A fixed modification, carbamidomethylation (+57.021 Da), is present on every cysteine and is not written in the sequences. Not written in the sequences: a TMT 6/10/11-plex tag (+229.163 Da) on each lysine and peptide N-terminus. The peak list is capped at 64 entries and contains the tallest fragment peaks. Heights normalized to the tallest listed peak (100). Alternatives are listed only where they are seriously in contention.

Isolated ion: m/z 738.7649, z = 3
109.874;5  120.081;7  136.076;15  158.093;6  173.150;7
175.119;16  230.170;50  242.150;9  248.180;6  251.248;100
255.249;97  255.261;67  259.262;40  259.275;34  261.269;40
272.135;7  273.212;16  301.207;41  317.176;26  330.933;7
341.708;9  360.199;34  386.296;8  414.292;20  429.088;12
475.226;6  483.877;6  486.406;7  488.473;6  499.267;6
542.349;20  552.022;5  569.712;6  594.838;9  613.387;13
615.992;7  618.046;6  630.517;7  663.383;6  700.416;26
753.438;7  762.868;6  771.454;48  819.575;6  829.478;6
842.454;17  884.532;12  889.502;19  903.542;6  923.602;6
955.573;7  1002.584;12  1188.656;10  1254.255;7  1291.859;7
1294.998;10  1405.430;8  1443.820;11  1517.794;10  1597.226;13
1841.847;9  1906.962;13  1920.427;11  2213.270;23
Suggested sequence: ALQASALAAWLGKDANR, 99%
Modifications: only the fixed ones
Molecular formula: C93[13C]8H166N26[15N]2O27
Error: +1.9 ppm
Measured neutral mass: 2213.273 Da
Labelled peaks: 158.093 (y(1)-17); 175.119 (y(1)); 230.170 (tag ion); 272.135 (y(2)-17); 273.212 (a(1)); 301.207 (b(1)); 360.199 (y(3)); 386.296 (a(2)); 414.292 (b(2)); 475.226 (y(4)); 542.349 (b(3)); 594.838 (y(8)(2+)); 613.387 (b(4)); 700.416 (b(5)); 753.438 (b(6)-18); 771.454 (b(6)); 884.532 (b(7)); 889.502 (y(6)); 955.573 (b(8)); 1002.584 (y(7)); 1188.656 (y(8)); 1443.820 (y(11))

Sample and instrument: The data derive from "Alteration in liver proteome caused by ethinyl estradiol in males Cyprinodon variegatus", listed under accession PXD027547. The sample was sourced from Cyprinodon variegatus. Conditions of this sample: run type: fraction series; material: liver; sex: male; TMT mix: 5 ethinyl estradiol 100 ng/L pools and 5 solvent control (DMSO) pools; time: 7 days exposure. The proteins had been digested by trypsin. Acquired on LTQ Orbitrap Elite.